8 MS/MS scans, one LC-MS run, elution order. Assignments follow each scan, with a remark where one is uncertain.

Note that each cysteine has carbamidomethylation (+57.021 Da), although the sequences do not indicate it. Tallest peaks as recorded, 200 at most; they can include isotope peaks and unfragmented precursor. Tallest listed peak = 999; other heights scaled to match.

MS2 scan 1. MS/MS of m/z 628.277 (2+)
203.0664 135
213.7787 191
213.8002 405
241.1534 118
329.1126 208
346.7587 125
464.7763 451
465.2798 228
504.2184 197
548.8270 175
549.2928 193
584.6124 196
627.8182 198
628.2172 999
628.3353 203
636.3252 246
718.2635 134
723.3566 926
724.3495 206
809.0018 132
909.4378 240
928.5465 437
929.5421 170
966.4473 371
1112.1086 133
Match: DSSGWSSSK(lac)DK
Assignment confidence: 85%
Chemical formula: C51H78N14O23; Share of listed intensity explained: 33%; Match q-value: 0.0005; From protein: ATP-dependent RNA helicase DDX3X (DDX3X, O00571)
Ion assignments:
mz,ion
549.2928,y4
636.3252,y5
723.3566,y6
909.4378,y7
966.4473,y8
203.0664,b2
329.1126,b4-18

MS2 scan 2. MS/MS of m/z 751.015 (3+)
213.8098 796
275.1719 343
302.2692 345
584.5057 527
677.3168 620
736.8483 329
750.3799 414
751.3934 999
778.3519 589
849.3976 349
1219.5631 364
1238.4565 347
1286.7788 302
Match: LM(ox)ELHGEGSSSGK(lac)ATGDETGAK with an M+1 precursor
Assignment confidence: 40%
Ion assignments:
mz,ion
275.1719,y3
677.3168,y7
778.3519,y8
849.3976,y9
736.8483,b14^2+

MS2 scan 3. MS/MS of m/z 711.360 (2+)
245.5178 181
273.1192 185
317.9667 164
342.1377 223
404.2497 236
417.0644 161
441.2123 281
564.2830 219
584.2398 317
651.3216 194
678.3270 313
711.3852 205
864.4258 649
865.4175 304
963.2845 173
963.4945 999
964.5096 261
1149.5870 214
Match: ANSSVVSVNCK(lac)GK
Assignment confidence: 90%
Chemical formula: C57H100N18O22S; Share of listed intensity explained: 63%; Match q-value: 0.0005; From protein: Protein O-GlcNAcase (OGA, O60502)
Ion assignments:
mz,ion
404.2497,y3
564.2830,y4
678.3270,y5
864.4258,y7
963.4945,y8
1149.5870,y10
273.1192,b3
342.1377,b4-18
441.2123,b5-18

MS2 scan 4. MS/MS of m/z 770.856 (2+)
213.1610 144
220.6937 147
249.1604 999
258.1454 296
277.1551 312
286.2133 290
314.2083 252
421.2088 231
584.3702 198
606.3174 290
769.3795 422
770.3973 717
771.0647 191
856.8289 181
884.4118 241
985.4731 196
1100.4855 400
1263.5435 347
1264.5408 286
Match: LYYDTDYGSK(lac)SR with an M+1 precursor
Assignment confidence: 40%
Ion assignments:
mz,ion
606.3174,y5
884.4118,y7
985.4731,y8
1100.4855,y9
1263.5435,y10
277.1551,b2
249.1604,a2
1264.5408,y10 isotope

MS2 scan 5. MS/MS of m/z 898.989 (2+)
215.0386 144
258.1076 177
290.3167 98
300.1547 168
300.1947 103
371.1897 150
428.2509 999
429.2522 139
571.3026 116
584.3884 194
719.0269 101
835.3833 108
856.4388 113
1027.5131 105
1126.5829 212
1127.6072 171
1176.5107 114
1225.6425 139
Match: AGELK(lac)VVNGAAASQPPSK with an M+1 precursor
Assignment confidence: 40%
Ion assignments:
mz,ion
428.2509,y4
856.4388,y9
1027.5131,y11
1126.5829,y12
1225.6425,y13
258.1076,b3
371.1897,b4
571.3026,b5
300.1547,GEL internal
429.2522,y4 isotope

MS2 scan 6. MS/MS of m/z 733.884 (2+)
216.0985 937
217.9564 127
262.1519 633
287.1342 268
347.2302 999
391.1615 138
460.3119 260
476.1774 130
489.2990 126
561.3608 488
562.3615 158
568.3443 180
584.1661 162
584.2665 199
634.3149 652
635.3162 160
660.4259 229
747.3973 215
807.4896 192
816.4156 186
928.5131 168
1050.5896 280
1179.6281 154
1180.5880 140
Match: TNAENEFVTIK(lac)K with an M+1 precursor
Assignment confidence: 75%
Ion assignments:
mz,ion
347.2302,y2
460.3119,y3
561.3608,y4
660.4259,y5
807.4896,y6
1050.5896,y8
1179.6281,y9
216.0985,b2
287.1342,b3
391.1615,NEF internal
562.3615,y4 isotope

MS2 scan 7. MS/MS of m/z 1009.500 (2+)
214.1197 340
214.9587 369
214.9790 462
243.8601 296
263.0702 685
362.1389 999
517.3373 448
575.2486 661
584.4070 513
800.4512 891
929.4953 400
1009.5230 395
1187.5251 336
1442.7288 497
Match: M(ox)DVNVGDIDIEGPEGK(lac)LK with an M+1 precursor
Assignment confidence: 40%
Ion assignments:
mz,ion
517.3373,y4
800.4512,y7
929.4953,y8
1442.7288,y13
263.0702,b2
362.1389,b3
575.2486,b5
214.1197,VN internal

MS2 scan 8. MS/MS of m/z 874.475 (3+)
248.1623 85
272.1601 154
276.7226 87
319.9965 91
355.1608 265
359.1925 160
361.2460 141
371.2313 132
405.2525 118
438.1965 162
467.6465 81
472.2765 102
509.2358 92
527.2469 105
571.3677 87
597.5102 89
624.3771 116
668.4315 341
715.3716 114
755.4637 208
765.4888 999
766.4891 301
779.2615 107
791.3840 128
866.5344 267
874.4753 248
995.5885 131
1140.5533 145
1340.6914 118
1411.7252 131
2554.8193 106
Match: K(lac)ASLVALPEQTASEEETPPPLLTK
Assignment confidence: 90%
Chemical formula: C116H193N27O41; Share of listed intensity explained: 72%; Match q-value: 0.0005; From protein: Apoptotic chromatin condensation inducer in the nucleus (ACIN1, Q9UKV3)
Ion assignments:
mz,ion
248.1623,y2
361.2460,y3
668.4315,y6
765.4888,y7
866.5344,y8
995.5885,y9
1340.6914,y12
1411.7252,y13
272.1601,b2
359.1925,b3
472.2765,b4
755.4637,b7
624.3771,b6-18
355.1608,PEQ internal
371.2313,ASLV internal
405.2525,PPPL internal
527.2469,PEQTA internal
766.4891,y7 isotope

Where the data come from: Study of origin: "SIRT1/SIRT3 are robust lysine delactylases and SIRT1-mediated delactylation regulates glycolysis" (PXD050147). Source species: Homo sapiens. The sample: strain: HepG2; material: cells; health: hepatoblastoma; genotype: wild type; extract: lysine lactylation peptide enrichment (pan anti-Kla). Digested with trypsin. Fragmentation was carried out by HCD, with Q Exactive HF as the instrument.